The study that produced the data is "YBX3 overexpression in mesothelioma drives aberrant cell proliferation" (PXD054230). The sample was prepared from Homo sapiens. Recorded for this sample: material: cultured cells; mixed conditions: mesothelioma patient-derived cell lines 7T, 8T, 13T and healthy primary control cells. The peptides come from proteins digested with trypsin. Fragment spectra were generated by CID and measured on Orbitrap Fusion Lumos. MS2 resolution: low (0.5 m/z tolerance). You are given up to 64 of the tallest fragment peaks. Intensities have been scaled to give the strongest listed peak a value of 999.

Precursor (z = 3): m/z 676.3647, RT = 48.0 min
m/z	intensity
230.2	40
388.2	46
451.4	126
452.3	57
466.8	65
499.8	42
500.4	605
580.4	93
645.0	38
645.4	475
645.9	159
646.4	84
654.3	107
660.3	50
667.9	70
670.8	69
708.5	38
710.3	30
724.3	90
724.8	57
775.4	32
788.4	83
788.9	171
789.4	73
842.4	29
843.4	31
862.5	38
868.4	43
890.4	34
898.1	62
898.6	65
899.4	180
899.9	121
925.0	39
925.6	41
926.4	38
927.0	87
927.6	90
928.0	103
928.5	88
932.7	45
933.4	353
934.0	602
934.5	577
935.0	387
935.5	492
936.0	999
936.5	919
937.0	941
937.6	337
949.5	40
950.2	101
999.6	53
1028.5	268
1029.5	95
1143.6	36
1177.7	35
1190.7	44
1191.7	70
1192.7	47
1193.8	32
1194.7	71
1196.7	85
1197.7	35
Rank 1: [TMTpro]-FK[TMTpro]DC[Carbamidomethyl]C[Carbamidomethyl]QEK[TMTpro]
Match confidence: very likely, 90%
Molecular formula: C69[13C]21H146N16[15N]6O25S2
Precursor error: -3.7 ppm
Explained intensity: 15%
Cleavages seen: 7 of 7
Protein: Vitamin D-binding protein (GC, Q3MHN5)
Residues: 295-302
Measured neutral mass: 2026.072 Da
Fragment ions: 451.4 y1, 500.4 b3++, 580.4 y2, 660.3 b5++, 708.5 y3, 724.3 b6++, 788.4 y7++, 868.4 y4, 999.6 b3, 1028.5 y5, 1029.5 y5 13C, 1143.6 y6